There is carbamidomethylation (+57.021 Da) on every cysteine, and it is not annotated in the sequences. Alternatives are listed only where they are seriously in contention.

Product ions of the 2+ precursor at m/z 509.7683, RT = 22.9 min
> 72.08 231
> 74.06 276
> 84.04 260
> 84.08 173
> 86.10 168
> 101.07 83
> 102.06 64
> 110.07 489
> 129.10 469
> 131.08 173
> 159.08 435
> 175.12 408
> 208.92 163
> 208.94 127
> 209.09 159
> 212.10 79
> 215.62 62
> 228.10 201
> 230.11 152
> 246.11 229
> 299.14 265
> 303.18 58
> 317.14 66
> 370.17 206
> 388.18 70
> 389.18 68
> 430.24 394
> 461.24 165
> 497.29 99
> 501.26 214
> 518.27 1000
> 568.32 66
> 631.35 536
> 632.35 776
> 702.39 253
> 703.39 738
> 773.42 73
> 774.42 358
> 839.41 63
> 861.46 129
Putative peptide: TGSAALGSAQR
Match probability: 0.99
Modifications: none | Theoretical neutral mass: 1017.5203 Da | Share of listed intensity explained: 54% | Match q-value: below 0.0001 | Source protein: Gamma-glutamyl phosphate reductase (RAM_36295, A0A9R0P3J1)
Fragment ions:
518.27,y5+
631.35,y6+
159.08,b2+
175.12,y1+
74.06,a1+
299.14,b4-H2O+
84.04,immonium Q-NH3
702.39,y7+
246.11,b3+
501.26,b6+
370.17,b5-H2O+
228.10,b3-H2O+
131.08,a2+
86.10,immonium L/I
461.24,y4+
230.11,int SAA
101.07,immonium Q
212.10,int SAA-H2O
773.42,y8+
388.18,b5+
317.14,b4+
303.18,y2+

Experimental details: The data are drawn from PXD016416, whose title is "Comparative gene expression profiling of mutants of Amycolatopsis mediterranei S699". The sample material stems from Amycolatopsis mediterranei S699. Sample conditions: material: cells. Enzymatic digestion was performed using trypsin. Acquisition was done on Q Exactive.